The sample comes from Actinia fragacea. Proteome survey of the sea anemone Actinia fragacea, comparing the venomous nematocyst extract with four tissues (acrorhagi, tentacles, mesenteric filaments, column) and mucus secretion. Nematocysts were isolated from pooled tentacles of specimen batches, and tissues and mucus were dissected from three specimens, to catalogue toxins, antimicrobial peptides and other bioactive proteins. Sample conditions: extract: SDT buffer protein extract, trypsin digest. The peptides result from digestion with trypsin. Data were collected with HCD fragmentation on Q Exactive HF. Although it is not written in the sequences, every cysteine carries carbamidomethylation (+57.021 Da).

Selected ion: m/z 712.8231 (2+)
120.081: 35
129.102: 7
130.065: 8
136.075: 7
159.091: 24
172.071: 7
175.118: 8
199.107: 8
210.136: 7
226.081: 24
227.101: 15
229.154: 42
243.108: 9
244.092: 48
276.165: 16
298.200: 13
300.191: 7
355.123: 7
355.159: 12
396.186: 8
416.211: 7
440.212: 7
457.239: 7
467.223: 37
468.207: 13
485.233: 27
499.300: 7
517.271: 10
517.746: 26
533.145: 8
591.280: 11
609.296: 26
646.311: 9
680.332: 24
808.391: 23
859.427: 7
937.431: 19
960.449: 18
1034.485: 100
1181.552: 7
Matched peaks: imm. F (120.081), y1+ (175.118), internal PE-CO (199.107), b2-H2O+ (226.081), internal PE (227.101), b2+ (244.092), y2+ (276.165), internal PEQ (355.159), y7-NH3++ (396.186), y9++ (517.746), y10++ (591.280), y5+ (609.296), y6+ (680.332), y7+ (808.391), y8+ (937.431), y9+ (1034.485), y10+ (1181.552)
Best candidate: ENFPEQAGFETR (confident, 99%)
Formula: C62H89N17O22 | Source protein: Glutamic acid-rich protein-like (LOC116293607, A0A6P8HPD5) | Residues: 266-277 | Precursor neutral mass: 1423.632 Da | Specificity: one end was not made by the enzyme | Order not shown by the fragments: E1-N2, G8-E10